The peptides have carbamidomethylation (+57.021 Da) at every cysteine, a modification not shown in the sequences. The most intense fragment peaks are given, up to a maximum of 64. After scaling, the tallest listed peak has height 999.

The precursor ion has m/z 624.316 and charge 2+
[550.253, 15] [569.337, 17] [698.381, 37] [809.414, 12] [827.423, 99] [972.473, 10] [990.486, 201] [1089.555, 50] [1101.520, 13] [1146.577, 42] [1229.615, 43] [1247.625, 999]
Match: TGVYEEK[+86.0368]HAK, fairly high, 85%
Mods: hydroxyisobutyrylation on K7; Elemental formula: C55H86N14O19; Matched intensity: 97%; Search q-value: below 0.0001; Protein match: Calnexin (Canx, P35564)
Labelled peaks:
prec: 1247.625
y_7: 990.486
y_6: 827.423
y_8: 1089.555
y_9: 1146.577
y_5: 698.381
y_4: 569.337
b_5: 550.253
b_9: 1101.520
y_6-18: 809.414
y_7-18: 972.473

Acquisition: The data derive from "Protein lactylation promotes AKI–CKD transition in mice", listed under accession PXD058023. Sample organism: Mus musculus. Sample conditions: material: kidney. enzyme=trypsin. Mass spectrometer: timsTOF Pro. The software merged each recognised isotope cluster into one peak at charge 1.